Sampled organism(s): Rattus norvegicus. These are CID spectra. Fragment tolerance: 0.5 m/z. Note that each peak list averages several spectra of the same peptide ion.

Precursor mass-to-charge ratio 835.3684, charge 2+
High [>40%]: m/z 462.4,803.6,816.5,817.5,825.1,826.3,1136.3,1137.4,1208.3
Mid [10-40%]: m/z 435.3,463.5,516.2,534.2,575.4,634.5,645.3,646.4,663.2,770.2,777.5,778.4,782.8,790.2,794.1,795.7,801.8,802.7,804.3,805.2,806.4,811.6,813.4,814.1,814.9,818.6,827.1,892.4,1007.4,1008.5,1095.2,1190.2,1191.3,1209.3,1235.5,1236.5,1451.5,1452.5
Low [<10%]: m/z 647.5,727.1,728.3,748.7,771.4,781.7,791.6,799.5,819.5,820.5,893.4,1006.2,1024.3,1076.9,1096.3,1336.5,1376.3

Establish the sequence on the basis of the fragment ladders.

A precursor at m/z 835.3684 with charge 2+ means a neutral mass of 1668.722 Da.

Stepping through the y ions from the C-terminus, beginning from water plus a proton (19.018):
y 462.4: +443.4 = an unread stretch
y 575.4: +113.0 = L/I
y 646.4: +71.0 = A
y 777.5: +131.1 = M
y 892.4: +114.9 = D
y 1007.4: +115.0 = D
y 1136.3: +128.9 = E
y 1235.5: +99.2 = V
y 1336.5: +101.0 = T
y 1451.5: +115.0 = D
Final y -> MH+: 218.2 = tentatively A + F, or A + M(+15.99), or C + D, or M + S, order unknown

b ions: N-terminus first, starting mass one proton (1.007):
b 435.3: +434.3 = an unread stretch
b 534.2: +98.9 = V
b 663.2: +129.0 = E
b 778.4: +115.2 = D
b 1024.3: +245.9 = tentatively D + M, or F + V, or M(+15.99) + V, order unknown
b 1095.2: +70.9 = A
b 1208.3: +113.1 = L/I
From the last b ion up to MH+ less water: 443.4 = an unread stretch

These singly charged ions give only part of the sequence: <gap 218.2>DTVEDDMAL<gap 443.4>. L is written for L/I.

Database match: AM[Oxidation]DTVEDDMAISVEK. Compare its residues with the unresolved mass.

The gap of 218.2 is AM[Oxidation], calculated 218.073.
The gap of 443.4 is SVEK, calculated 443.238.
The whole peptide comes to 1668.722 Da, against 1668.722 measured.

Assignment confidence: 99%
Peak annotations: y(4) at 462.4, y(5) at 575.4, y(6) at 646.4, y(7) at 777.5, y(8) at 892.4, y(9) at 1007.4, y(10) at 1136.3, y(11) at 1235.5, y(12) at 1336.5, y(13) at 1451.5, b(4) at 435.3, b(5) at 534.2, b(6) at 663.2, b(7) at 778.4, b(9) at 1024.3, b(10) at 1095.2, b(11) at 1208.3, b(5)-H2O at 516.2, b(6)-H2O at 645.3, b(9)-H2O at 1006.2, y(4)+i at 463.5, y(6)+i at 647.5, y(9)+i at 1008.5, b(10)+i at 1096.3, y(10)+i at 1137.4, b(11)+i at 1209.3, y(11)+i at 1236.5, y(13)+i at 1452.5